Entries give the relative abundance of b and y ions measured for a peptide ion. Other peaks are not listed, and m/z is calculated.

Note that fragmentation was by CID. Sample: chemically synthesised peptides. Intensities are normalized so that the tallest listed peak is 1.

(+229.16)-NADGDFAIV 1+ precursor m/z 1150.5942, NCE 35
344.213 = 0.020 "b_1" | 415.250 = 0.030 "b_2" | 530.277 = 0.320 "b_3" | 587.299 = 0.030 "b_4" | 702.326 = 0.660 "b_5" | 849.394 = 0.260 "b_6" | 920.431 = 0.720 "b_7" | 1033.515 = 1.000 "b_8"

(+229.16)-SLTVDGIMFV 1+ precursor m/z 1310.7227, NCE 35
430.286 = 0.040 "b_2" | 531.334 = 0.110 "b_3" | 630.402 = 0.140 "b_4" | 745.429 = 1.000 "b_5" | 802.451 = 0.380 "b_6" | 915.535 = 0.860 "b_7" | 1046.575 = 0.800 "b_8" | 1193.644 = 0.730 "b_9"

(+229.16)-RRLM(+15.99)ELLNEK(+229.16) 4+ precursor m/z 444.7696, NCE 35
271.690 = 0.020 "b_2++" | 310.184 = 0.060 "y_3++" | 311.183 = 0.090 "b_5+++" | 328.232 = 0.020 "b_3++" | 348.878 = 0.150 "b_6+++" | 376.276 = 0.390 "y_1" | 386.271 = 0.290 "b_1" | 401.750 = 0.030 "b_4++"
423.268 = 0.020 "y_5++" | 424.587 = 1.000 "b_8+++" | 464.269 = 0.040 "y_9+++" | 466.271 = 0.020 "b_5++" | 467.601 = 0.570 "b_9+++" | 487.790 = 0.060 "y_6++" | 505.318 = 0.140 "y_2" | 522.813 = 0.110 "b_6++"
579.355 = 0.310 "b_7++" | 619.361 = 0.060 "y_3" | 636.376 = 0.110 "b_8++" | 700.898 = 0.020 "b_9++"

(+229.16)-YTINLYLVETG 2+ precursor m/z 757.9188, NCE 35
306.130 = 0.143 "y_3" | 405.198 = 0.071 "y_4" | 494.281 = 0.036 "b_2" | 518.282 = 0.071 "y_5" | 607.365 = 0.107 "b_3" | 681.345 = 0.107 "y_6" | 721.408 = 1.000 "b_4" | 834.492 = 0.143 "b_5"
908.472 = 0.036 "y_8" | 997.556 = 0.286 "b_6" | 1110.640 = 0.357 "b_7" | 1209.708 = 0.500 "b_8" | 1338.751 = 0.036 "b_9"

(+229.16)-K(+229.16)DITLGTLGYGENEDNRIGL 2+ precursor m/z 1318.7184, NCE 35
458.309 = 0.020 "y_4" | 572.352 = 0.810 "y_5" | 587.428 = 0.190 "b_1" | 687.378 = 0.100 "y_6" | 702.455 = 1.000 "b_2" | 760.958 = 0.020 "b_10++" | 775.876 = 0.010 "y_14++" | 789.469 = 0.010 "b_11++"
815.539 = 0.190 "b_3" | 816.421 = 0.070 "y_7" | 853.990 = 0.020 "b_12++" | 911.012 = 0.020 "b_13++" | 916.587 = 0.230 "b_4" | 930.464 = 0.280 "y_8" | 975.533 = 0.020 "b_14++" | 1025.508 = 0.010 "y_19++"
1029.671 = 0.280 "b_5" | 1033.046 = 0.070 "b_15++" | 1059.506 = 0.060 "y_9" | 1086.692 = 0.170 "b_6" | 1090.068 = 0.030 "b_16++" | 1116.528 = 0.200 "y_10" | 1168.118 = 0.410 "b_17++" | 1187.740 = 0.200 "b_7"
1224.660 = 0.060 "b_18++" | 1253.171 = 0.090 "b_19++" | 1279.591 = 0.120 "y_11" | 1300.824 = 0.210 "b_8" | 1336.613 = 0.260 "y_12" | 1357.846 = 0.130 "b_9" | 1449.697 = 0.130 "y_13" | 1520.909 = 0.180 "b_10"
1550.745 = 0.130 "y_14" | 1577.930 = 0.060 "b_11" | 1607.766 = 0.370 "y_15" | 1706.973 = 0.200 "b_12" | 1720.850 = 0.130 "y_16" | 1821.016 = 0.070 "b_13" | 1821.898 = 0.230 "y_17" | 1934.982 = 0.490 "y_18"
1950.058 = 0.090 "b_14"

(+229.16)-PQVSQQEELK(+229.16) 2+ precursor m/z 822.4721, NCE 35
327.223 = 0.020 "b_1" | 376.276 = 0.780 "y_1" | 455.282 = 0.590 "b_2" | 489.360 = 0.660 "y_2" | 545.801 = 0.060 "y_7++" | 554.350 = 0.550 "b_3" | 595.335 = 0.040 "y_8++" | 618.402 = 0.560 "y_3"
641.382 = 0.260 "b_4" | 659.364 = 0.050 "y_9++" | 747.445 = 0.570 "y_4" | 769.441 = 0.480 "b_5" | 875.504 = 0.210 "y_5" | 897.499 = 0.230 "b_6" | 1003.562 = 0.160 "y_6" | 1026.542 = 0.390 "b_7"
1090.594 = 1.000 "y_7" | 1155.584 = 0.600 "b_8" | 1189.663 = 0.340 "y_8" | 1268.668 = 0.540 "b_9" | 1317.721 = 0.060 "y_9"